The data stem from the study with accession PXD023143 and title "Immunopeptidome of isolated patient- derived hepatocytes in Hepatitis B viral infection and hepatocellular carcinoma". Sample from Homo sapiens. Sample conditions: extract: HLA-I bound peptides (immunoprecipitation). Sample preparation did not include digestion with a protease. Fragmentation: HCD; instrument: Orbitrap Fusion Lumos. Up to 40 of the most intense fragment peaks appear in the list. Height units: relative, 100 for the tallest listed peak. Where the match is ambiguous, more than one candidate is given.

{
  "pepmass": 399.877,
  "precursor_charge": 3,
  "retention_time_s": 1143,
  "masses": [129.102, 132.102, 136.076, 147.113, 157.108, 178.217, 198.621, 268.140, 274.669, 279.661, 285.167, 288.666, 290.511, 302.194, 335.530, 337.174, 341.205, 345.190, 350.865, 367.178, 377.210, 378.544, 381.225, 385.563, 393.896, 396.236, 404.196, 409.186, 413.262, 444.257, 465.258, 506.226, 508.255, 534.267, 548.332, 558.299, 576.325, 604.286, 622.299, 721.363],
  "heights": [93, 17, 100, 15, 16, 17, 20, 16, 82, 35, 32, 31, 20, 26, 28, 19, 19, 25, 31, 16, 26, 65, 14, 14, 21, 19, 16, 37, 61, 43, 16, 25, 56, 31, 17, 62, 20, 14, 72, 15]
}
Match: RQKYNVRSM(+15.99), confident
Mods: oxidation on M9
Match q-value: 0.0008
Observed mass: 1196.609 Da
Labelled peaks: [(136.076, "immonium Y"), (198.621, "b3-NH3++"), (268.140, "b2-NH3"), (279.661, "b4-H2O++"), (285.167, "b2"), (288.666, "b4++"), (337.174, "b5-NH3++"), (345.190, "y3-CH4SO"), (378.544, "parent-CH4SO+++"), (396.236, "b3-NH3"), (409.186, "y3"), (413.262, "b3"), (444.257, "y4-CH4SO"), (508.255, "y4"), (534.267, "internal QKYN"), (548.332, "a4"), (558.299, "y5-CH4SO"), (576.325, "b4"), (604.286, "y5-H2O"), (622.299, "y5"), (721.363, "y6-CH4SO")]